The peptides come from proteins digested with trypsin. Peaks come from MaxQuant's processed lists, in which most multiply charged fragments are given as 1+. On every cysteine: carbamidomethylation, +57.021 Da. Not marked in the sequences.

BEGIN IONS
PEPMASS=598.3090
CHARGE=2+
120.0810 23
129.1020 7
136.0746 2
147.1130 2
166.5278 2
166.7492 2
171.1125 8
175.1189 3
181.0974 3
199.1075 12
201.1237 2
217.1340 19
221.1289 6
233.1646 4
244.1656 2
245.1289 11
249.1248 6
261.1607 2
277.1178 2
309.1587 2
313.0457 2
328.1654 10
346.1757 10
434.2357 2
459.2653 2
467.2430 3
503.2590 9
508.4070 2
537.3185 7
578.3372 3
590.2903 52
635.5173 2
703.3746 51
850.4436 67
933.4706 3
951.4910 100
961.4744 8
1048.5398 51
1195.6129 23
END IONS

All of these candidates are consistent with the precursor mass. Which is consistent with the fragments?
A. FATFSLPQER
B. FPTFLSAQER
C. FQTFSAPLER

Candidate B: FPTFLSAQER. The b and y ions that match come to 2 for A, 9 for B and 2 for C.

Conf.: 99%
Explained peaks: 175.1189 is y1 | 503.2590 is y4 | 590.2903 is y5 | 703.3746 is y6 | 850.4436 is y7 | 951.4910 is y8 | 1048.5398 is y9 | 245.1289 is b2 | 346.1757 is b3 | 467.2430 is y8-18^2 | 328.1654 is b3-18 | 217.1340 is a2 | 1195.6129 is precursor | 171.1125 is int PT-28 | 181.0974 is int PT-18 | 199.1075 is int PT | 201.1237 is int LS | 221.1289 is int TF-28 | 233.1646 is int FL-28 | 249.1248 is int TF | 261.1607 is int FL | 120.0810 is imm(F)